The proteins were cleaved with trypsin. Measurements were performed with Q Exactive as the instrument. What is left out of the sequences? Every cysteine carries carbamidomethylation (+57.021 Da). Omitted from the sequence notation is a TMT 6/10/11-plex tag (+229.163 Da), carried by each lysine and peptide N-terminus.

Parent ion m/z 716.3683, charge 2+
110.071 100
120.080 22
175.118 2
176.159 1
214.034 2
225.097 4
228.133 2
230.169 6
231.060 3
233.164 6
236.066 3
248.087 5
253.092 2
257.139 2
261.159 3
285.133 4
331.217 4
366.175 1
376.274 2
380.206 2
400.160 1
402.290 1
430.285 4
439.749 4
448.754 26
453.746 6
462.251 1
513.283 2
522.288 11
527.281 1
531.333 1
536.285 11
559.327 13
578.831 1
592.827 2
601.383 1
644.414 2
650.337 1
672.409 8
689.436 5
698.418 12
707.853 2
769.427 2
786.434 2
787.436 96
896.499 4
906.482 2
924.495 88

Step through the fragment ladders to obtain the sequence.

The precursor's neutral mass is 1430.722 Da, given m/z 716.3683 and charge 2+.

b ladder (N-terminus first), start = proton (1.007):
b1 331.217: +330.210 = T with the terminal +229.16
b2 430.285: +99.068 = V
b3 559.327: +129.042 = E
b4 672.409: +113.082 = L/I
b5 787.436: +115.027 = D
b6 924.495: +137.059 = H
From the last b ion to the whole peptide (MH+, less water): 489.22 = a gap, not read here

Putting the steps together: TVELDH<489.22>. This is not a full sequence. Each L may be isoleucine.

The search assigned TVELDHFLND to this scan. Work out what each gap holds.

- FLND: calculated 489.222, observed 489.22
Total: 1430.724 Da calculated, 1430.722 Da from the precursor.

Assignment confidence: 99%
Fragment assignments:
mz,ion
110.071,Imm-H
120.080,Imm-F
225.097,internal-DH-CO
228.133,internal-LN
230.169,tag ion
231.060,y(2)-NH3
233.164,internal-FL-CO
248.087,y(2)
253.092,internal-DH
257.139,internal-HF-CO
261.159,internal-FL
285.133,internal-HF
331.217,b(1)
366.175,internal-LDH
400.160,internal-DHF
402.290,a(2)
430.285,b(2)
453.746,b(6)-H2O^2
527.281,b(7)-H2O^2
531.333,a(3)
536.285,b(7)^2
559.327,b(3)
592.827,b(8)^2
644.414,a(4)
672.409,b(4)
707.853,prec-NH3^2
769.427,b(5)-H2O
787.436,b(5)
896.499,a(6)
906.482,b(6)-H2O
924.495,b(6)